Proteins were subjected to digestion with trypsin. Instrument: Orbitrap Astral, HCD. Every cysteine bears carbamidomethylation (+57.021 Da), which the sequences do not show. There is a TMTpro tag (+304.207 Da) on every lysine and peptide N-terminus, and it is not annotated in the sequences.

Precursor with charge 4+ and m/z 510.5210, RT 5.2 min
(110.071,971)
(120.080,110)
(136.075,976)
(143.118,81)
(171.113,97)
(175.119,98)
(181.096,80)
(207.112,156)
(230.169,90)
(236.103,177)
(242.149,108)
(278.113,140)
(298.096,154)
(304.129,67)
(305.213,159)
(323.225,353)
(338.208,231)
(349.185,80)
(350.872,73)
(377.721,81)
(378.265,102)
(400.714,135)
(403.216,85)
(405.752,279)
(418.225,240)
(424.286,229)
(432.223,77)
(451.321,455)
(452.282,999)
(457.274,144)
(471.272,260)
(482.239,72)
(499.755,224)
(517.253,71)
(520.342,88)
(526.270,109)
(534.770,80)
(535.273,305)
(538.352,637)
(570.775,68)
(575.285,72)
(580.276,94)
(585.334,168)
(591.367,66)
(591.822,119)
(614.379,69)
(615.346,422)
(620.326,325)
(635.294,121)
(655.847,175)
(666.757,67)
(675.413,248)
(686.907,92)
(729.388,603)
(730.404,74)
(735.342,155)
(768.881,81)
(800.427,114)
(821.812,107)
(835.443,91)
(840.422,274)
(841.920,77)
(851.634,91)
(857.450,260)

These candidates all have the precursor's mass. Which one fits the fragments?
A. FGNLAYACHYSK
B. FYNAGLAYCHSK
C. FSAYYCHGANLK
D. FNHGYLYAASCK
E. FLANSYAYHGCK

B
Count of matched b and y ions: 5 for A, 16 for B, 2 for C, 2 for D and 3 for E.

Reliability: 99%
Fragment assignments:
110.071: imm H
120.080: imm F
136.075: imm Y
143.118: GL-CO internal
171.113: GL internal
242.149: AGL internal
278.113: YN internal
298.096: CH internal
305.213: tag ion
338.208: y3++
418.225: y4++
424.286: a1
451.321: y1
452.282: b1
499.755: y5++
520.342: y2-H2O
526.270: y6-H2O++
535.273: y6++
538.352: y2
591.822: y7++
615.346: b2
620.326: y8++
655.847: y9++
675.413: y3
729.388: b3
800.427: b4
835.443: y4
840.422: b5-NH3
857.450: b5